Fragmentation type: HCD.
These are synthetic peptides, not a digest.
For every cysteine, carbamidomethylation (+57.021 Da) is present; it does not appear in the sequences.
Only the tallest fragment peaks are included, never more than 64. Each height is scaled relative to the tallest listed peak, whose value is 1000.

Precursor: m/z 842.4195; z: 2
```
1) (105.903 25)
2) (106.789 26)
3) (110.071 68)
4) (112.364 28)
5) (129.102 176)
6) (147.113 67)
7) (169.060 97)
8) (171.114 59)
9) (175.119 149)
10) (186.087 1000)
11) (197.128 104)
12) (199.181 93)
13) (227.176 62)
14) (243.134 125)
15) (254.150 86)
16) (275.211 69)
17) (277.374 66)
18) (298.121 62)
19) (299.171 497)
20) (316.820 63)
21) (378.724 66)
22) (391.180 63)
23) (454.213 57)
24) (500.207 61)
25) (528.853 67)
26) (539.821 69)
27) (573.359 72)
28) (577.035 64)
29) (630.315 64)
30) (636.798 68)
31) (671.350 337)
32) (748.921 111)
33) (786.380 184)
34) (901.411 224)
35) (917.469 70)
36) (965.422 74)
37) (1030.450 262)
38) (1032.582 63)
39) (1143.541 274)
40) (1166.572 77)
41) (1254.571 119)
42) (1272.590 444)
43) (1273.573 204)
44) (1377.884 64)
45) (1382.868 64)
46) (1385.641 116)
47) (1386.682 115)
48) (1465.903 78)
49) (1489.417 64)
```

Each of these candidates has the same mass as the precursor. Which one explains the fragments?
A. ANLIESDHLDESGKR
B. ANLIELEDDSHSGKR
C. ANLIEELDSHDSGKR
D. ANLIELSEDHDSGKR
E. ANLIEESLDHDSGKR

Candidate B, ANLIELEDDSHSGKR. A count of matched b and y ions gives 7 for A, 11 for B, 9 for C, 8 for D and 7 for E.

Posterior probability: 99%
Identified fragments: 110.071 -> H immonium; 169.060 -> b2-NH3; 175.119 -> y1; 186.087 -> b2; 199.181 -> LI-CO internal; 227.176 -> LI internal; 243.134 -> IE internal; 299.171 -> b3; 636.798 -> y11²⁺; 671.350 -> y6; 786.380 -> y7; 901.411 -> y8; 1030.450 -> y9; 1143.541 -> y10; 1254.571 -> y11-H2O; 1272.590 -> y11; 1385.641 -> y12